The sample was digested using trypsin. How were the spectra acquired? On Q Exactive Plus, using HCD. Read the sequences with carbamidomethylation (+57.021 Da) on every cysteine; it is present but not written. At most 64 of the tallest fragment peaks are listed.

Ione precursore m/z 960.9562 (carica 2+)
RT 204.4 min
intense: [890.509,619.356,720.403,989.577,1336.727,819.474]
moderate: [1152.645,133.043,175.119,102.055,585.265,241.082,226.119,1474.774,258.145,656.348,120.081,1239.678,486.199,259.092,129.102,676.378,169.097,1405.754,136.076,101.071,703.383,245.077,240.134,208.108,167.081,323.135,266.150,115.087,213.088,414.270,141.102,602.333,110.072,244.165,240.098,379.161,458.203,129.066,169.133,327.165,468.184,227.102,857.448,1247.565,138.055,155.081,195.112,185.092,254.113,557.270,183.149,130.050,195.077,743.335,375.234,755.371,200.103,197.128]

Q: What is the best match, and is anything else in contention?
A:
  SGLCS(ph)PSYVAVTPFSLR (prob. 90%)

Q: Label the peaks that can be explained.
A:
- y8, 890.51
- y5, 619.36
- y6, 720.40
- y9, 989.58
- y12, 1336.73
- y7, 819.47
- y10, 1152.65
- Imm-C(cam), 133.04
- y1, 175.12
- b3, 258.15
- Imm-F, 120.08
- y11, 1239.68
- y13-H3PO4, 1405.75
- Imm-Y, 136.08
- y6-NH3, 703.38
- b3-H2O, 240.13
- internal PS-H2O, 167.08
- y5-NH3, 602.33
- internal PS, 185.09
- y3, 375.23

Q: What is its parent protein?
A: Myc proto-oncogene protein (MYC, P01106), residues 82 to 98.

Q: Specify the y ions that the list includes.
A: y1, y3, y5, y6, y7, y8, y9, y10, y11 and y12.

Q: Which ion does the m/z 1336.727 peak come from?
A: The peak at m/z 1336.727 belongs to y12, i.e. the last 12 residues (PSYVAVTPFSLR), charge 1+.

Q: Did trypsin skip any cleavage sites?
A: Count: 0.